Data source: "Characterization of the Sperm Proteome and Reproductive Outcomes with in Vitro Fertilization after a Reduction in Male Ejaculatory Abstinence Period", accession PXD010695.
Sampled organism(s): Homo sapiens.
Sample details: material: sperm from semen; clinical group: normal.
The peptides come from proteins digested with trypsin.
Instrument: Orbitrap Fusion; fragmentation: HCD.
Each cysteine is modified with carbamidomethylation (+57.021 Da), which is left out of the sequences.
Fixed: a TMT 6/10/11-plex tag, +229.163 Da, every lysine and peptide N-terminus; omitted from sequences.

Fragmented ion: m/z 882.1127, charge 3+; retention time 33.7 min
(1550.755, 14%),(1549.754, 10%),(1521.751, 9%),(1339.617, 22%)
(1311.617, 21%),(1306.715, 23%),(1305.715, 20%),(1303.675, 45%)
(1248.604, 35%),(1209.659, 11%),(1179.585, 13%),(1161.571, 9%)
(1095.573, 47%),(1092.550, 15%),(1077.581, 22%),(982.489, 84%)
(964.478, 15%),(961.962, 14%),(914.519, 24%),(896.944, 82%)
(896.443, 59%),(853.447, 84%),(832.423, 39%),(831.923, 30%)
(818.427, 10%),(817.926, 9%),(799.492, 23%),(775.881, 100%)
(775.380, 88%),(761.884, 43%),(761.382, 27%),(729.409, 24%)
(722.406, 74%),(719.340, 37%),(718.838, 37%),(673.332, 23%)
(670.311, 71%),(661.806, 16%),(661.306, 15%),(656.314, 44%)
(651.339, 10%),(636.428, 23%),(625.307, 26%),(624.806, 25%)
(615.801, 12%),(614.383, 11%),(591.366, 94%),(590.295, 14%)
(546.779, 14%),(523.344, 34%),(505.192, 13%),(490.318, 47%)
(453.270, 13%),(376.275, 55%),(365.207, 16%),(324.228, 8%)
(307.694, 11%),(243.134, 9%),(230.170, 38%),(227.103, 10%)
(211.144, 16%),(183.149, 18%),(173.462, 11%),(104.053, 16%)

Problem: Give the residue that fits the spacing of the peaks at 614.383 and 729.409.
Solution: Observed 115.026, residue mass 115.027, matched to aspartate (D).

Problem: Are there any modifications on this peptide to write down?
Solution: No, none.

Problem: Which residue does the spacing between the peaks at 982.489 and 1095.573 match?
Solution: The distance between the peaks is 113.084, which fits the residue mass of leucine or isoleucine (L/I), 113.084.

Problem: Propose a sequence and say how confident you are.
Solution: RIDDFSESCPLLEMMTNK (very high, 99%)

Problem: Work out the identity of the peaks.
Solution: {"104.05": "immonium M", "183.15": "internal PL-CO", "211.14": "internal PL", "230.17": "whole tag", "243.13": "internal LE", "307.69": "b3²⁺", "324.23": "internal PLL", "365.21": "b4²⁺", "376.28": "y1", "453.27": "internal PLLE", "490.32": "y2", "546.78": "b7²⁺", "590.30": "b8²⁺", "591.37": "y3", "614.38": "b3", "661.31": "b9-H2O²⁺", "661.81": "b9-H2O²⁺ M+1", "670.31": "b9²⁺", "718.84": "b10²⁺", "719.34": "b10²⁺ M+1", "722.41": "y4", "729.41": "b4", "775.38": "b11²⁺", "775.88": "b11²⁺ M+1", "831.92": "b12²⁺", "832.42": "b12²⁺ M+1", "853.45": "y5", "896.44": "b13²⁺", "896.94": "b13²⁺ M+1", "961.96": "b14²⁺", "964.48": "y6-H2O", "982.49": "y6", "1092.55": "b7", "1095.57": "y7", "1161.57": "b8-H2O", "1179.59": "b8", "1305.72": "y9", "1306.72": "y9 M+1", "1311.62": "a9", "1339.62": "b9", "1521.75": "a11", "1549.75": "b11", "1550.76": "b11 M+1"}

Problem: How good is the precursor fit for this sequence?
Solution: The error is +1.9 ppm, given a calculated m/z of 882.1110.

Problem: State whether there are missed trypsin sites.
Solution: Missed after R1; count 1.

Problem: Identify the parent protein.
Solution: Dynein axonemal heavy chain 8 (DNAH8, Q96JB1), residues 1338 to 1355.